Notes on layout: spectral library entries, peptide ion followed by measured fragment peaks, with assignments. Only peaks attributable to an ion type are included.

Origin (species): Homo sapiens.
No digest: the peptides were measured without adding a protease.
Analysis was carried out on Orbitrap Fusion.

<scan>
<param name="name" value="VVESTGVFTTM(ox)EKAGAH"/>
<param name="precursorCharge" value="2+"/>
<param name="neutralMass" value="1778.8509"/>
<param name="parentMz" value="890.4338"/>
<x>110.0709 120.0805 156.0765 171.1491 199.1443 227.1139 229.1177 284.1360 328.1870 355.1725 375.1524 397.2088 483.2673 545.7532 555.2777 573.2870 632.8015 726.8435 860.3915 897.4430 961.4396 1044.5121 1090.5005 1108.5101 1143.5800 1200.5969 1201.6094 1207.5667 1264.5935 1365.6506 1581.7177 1779.8594</x>
<int>3 3 29 33 36 3 4 6 12 9 5 5 12 5 6 21 8 6 26 25 46 62 8 100 10 10 10 9 50 15 14 50</int>
<assignment>"imm(H)" "imm(F)" "y1" "a2" "b2" "y2" "internal VE" "y3" "b3" "y4" "internal ESTG" "b4-H2O" "y5" "y10-H2O²⁺" "b6-H2O" "b6" "y12²⁺" "y14²⁺" "y8" "y9-CH4SO" "y9" "y10-CH4SO" "y10-H2O" "y10" "y11-CH4SO" "y12-CH4SO" "y12-CH4SO 13C" "y11" "y12" "y13" "y15" "prec"</assignment>
</scan>
Probability: 99%